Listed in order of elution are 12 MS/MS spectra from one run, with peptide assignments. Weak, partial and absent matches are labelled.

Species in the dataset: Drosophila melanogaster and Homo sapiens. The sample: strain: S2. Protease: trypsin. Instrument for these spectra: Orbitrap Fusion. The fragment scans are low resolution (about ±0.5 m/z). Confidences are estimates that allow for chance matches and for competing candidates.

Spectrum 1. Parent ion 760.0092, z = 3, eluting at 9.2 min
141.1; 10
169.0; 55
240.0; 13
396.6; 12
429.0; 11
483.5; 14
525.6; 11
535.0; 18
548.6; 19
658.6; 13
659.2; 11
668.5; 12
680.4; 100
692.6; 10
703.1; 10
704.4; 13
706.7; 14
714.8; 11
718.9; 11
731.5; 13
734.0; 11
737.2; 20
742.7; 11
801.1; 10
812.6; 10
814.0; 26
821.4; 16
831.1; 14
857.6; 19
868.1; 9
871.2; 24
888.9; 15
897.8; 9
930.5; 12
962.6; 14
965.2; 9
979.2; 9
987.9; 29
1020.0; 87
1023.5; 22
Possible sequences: no confident match

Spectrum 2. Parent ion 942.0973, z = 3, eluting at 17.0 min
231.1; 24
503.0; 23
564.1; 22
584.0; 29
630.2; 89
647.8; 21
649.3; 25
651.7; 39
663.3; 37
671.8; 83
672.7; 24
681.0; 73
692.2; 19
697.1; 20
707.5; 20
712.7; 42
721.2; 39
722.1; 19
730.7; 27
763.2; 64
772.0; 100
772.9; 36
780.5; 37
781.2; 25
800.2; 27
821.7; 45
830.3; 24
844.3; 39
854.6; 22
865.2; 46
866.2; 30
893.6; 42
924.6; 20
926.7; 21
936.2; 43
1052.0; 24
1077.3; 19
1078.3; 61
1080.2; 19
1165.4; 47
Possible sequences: none found

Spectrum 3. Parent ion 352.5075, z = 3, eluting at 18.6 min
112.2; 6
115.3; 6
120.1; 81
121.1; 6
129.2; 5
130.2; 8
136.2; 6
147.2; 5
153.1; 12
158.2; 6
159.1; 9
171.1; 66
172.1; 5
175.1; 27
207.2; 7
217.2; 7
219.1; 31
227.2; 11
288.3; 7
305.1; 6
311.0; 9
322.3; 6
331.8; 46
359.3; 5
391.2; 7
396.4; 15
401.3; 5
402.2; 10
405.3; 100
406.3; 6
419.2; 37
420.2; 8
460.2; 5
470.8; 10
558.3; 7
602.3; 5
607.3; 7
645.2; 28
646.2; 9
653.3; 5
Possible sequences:
- DMFSRPFR	99%
Ion assignments:
mz,ion
120.1,imm F
158.2,y1-NH3+
175.1,y1+
219.1,a2+
288.3,y4++
322.3,y2+
331.8,y5++
396.4,y6-H2O++
401.3,y3-H2O+
402.2,y3-NH3+
405.3,y6++
419.2,y3+
420.2,y3+ isotope
470.8,y7++

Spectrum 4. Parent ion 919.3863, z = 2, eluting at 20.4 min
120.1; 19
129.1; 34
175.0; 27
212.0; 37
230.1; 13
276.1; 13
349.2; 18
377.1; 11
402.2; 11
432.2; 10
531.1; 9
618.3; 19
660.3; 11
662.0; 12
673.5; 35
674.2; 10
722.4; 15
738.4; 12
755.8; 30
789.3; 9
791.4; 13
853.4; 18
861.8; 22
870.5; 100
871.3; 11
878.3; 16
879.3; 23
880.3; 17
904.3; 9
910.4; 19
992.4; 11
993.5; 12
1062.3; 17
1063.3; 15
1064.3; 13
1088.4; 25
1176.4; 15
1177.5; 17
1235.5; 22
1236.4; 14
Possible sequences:
- EC[Carbamidomethyl]GPDNKC[Carbamidomethyl]ESNLQMR	35%
- QDDIDSTETDDAPSAEK picked at isotope +1	25%
Ion assignments, taking the likeliest candidate:
mz,ion
175.0,y1+
531.1,a5+
673.5,b6+
910.4,parent-H2O++
1177.5,b10+

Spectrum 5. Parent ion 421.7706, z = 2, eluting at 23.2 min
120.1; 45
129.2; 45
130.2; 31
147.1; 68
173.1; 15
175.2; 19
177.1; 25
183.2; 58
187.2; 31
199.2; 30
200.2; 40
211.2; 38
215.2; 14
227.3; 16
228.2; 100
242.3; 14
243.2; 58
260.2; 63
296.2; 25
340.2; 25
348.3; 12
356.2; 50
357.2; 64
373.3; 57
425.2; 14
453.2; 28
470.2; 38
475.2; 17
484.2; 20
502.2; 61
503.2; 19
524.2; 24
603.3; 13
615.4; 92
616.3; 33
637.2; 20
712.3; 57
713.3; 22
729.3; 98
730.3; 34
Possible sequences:
- LNIELLK	95%
Ion assignments:
mz,ion
129.2,y1-H2O+
147.1,y1+
200.2,a2+
228.2,b2+
260.2,y2+
373.3,y3+
453.2,b4-NH3+
470.2,b4+
484.2,y4-H2O+
502.2,y4+
503.2,y4+ isotope
615.4,y5+
616.3,y5+ isotope
729.3,y6+
730.3,y6+ isotope

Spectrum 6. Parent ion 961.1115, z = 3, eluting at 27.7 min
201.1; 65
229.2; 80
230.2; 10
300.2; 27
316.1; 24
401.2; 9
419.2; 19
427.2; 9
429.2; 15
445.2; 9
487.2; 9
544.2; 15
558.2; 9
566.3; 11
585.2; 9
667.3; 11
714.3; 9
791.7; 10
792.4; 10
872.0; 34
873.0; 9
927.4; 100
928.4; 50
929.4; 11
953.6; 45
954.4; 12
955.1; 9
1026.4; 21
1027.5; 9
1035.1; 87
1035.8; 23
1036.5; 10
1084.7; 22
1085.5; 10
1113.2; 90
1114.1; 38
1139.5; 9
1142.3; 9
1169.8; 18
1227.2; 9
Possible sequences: no peptide assigned

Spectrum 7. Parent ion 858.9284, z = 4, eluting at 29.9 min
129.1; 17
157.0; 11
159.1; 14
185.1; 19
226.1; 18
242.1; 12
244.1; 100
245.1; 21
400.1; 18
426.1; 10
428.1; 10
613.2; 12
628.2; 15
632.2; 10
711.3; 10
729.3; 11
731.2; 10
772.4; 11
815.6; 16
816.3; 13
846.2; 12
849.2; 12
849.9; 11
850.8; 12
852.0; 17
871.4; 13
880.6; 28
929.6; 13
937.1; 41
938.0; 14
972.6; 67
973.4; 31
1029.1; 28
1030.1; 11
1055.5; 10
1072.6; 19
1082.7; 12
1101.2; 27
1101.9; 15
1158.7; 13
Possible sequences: none found

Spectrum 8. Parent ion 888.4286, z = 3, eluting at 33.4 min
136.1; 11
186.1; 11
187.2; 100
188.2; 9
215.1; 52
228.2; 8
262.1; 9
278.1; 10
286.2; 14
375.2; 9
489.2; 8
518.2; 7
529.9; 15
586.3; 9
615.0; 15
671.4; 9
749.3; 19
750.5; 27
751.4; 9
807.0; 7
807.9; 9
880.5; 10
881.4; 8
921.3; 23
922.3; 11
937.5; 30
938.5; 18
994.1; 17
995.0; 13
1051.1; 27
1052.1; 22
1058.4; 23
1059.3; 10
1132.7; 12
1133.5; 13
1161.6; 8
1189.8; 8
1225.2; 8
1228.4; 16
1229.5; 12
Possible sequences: not identified

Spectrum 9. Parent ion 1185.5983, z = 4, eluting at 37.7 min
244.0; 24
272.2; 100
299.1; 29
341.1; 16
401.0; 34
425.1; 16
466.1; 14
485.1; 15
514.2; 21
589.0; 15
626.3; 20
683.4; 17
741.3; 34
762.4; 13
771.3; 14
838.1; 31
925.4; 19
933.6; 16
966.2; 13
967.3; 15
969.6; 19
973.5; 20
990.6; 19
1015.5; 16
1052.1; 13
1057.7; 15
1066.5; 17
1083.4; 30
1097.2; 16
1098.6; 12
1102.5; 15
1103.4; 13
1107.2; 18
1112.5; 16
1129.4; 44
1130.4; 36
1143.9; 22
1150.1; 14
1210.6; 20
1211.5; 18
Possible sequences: unknown

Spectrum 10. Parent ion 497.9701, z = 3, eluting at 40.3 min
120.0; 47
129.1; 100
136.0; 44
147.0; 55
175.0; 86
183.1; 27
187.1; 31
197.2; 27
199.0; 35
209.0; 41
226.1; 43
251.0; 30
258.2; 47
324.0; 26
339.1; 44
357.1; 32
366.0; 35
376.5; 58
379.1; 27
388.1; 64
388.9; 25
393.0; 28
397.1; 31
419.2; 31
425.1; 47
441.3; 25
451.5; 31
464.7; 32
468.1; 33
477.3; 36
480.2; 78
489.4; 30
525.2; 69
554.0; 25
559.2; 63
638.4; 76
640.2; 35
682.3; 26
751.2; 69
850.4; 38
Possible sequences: none found

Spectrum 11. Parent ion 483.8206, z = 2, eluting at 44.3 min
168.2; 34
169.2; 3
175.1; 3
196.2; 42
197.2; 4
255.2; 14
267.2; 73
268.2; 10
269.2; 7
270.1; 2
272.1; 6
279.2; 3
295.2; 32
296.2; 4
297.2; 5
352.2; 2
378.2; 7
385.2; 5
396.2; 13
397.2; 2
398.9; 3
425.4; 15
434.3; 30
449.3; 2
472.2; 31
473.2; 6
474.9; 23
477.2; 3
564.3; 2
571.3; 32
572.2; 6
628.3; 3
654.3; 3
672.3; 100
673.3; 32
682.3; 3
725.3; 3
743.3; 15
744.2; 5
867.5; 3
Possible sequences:
- [Gln->pyro-Glu]-QGKVIIVVK	30%
Ion assignments:
mz,ion
255.2,b5++
279.2,b3-H2O+
297.2,b3+
378.2,b4-H2O+
396.2,b4+
397.2,b4+ isotope
474.9,parent-H2O++
571.3,y5+
572.2,y5+ isotope

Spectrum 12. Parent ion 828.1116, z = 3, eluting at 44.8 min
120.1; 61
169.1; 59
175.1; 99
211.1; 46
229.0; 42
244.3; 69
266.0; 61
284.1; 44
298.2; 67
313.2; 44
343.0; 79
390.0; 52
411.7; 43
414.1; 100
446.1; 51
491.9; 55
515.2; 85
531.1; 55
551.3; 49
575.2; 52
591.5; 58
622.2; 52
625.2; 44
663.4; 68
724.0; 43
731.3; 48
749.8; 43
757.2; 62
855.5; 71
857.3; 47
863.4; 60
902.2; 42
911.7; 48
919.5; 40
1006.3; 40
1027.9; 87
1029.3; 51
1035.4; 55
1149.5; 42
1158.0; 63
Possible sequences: unknown